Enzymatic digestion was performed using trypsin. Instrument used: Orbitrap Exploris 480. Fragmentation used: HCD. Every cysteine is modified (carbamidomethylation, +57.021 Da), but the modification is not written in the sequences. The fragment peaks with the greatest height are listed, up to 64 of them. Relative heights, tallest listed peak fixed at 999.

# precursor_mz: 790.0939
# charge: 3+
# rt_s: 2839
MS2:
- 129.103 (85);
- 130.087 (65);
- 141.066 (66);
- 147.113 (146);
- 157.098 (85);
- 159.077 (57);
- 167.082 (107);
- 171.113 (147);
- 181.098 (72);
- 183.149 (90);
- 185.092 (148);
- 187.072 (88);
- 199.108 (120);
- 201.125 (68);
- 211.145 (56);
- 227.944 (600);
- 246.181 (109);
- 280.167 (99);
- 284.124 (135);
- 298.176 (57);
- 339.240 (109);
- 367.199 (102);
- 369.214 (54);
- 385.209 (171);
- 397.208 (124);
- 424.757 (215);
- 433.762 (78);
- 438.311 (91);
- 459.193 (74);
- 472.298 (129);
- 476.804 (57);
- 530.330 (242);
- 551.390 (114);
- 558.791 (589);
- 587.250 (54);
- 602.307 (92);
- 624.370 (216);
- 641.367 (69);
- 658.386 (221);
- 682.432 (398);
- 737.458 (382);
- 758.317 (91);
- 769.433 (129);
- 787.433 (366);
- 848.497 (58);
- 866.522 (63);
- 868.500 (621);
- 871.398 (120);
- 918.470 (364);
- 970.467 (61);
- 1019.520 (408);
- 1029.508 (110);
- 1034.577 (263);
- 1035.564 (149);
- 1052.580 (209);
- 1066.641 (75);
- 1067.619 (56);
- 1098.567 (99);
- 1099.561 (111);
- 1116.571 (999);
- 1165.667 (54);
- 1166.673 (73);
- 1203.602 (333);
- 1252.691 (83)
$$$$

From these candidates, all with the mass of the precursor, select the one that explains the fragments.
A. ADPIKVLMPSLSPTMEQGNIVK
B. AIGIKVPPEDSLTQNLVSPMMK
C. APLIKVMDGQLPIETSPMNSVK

ADPIKVLMPSLSPTMEQGNIVK (A). The number of matched b and y ions is 20 for A, 1 for B and 4 for C.

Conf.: almost certain, 99%
Ions assigned:
| m/z | ion |
|---|---|
| 1116.571 | y10 |
| 868.500 | b8 |
| 558.791 | y10++ |
| 1019.520 | y9 |
| 682.432 | int. PIKVLM |
| 737.458 | b7 |
| 787.433 | y7 |
| 918.470 | y8 |
| 1203.602 | y11 |
| 1034.577 | b10-H2O |
| 530.330 | y5 |
| 658.386 | y6 |
| 624.370 | b6 |
| 1052.580 | b10 |
| 385.209 | int. PSLS |
| 1035.564 | b10-NH3 |
| 185.092 | int. PS |
| 171.113 | int. PT-CO |
| 147.113 | y1 |
| 284.124 | b3 |
| 472.298 | int. KVLM |
| 397.208 | b4 |
| 199.108 | int. PT |
| 551.390 | int. PIKVL |
| 1099.561 | y10-H2O isotope |
| 246.181 | y2 |
| 339.240 | int. PIK |
| 167.082 | int. PS-H2O |
| 1098.567 | y10-H2O |
| 280.167 | int. PSL-H2O |
| 602.307 | y11++ |
| 438.311 | int. PIKV |
| 183.149 | int. PI-CO |
| 187.072 | b2 |
| 157.098 | int. PS-CO |
| 129.103 | y1-H2O |
| 1252.691 | b12 |
| 459.193 | int. PTME |
| 1166.673 | b11 isotope |
| 181.098 | int. PT-H2O |
| 641.367 | y6-NH3 |
| 201.125 | int. SL |
| 130.087 | y1-NH3 |
| 298.176 | int. PSL |
| 159.077 | a2 |
| 211.145 | int. PI |
| 587.250 | int. PTMEQ |
| 1165.667 | b11 |
| 369.214 | a4 |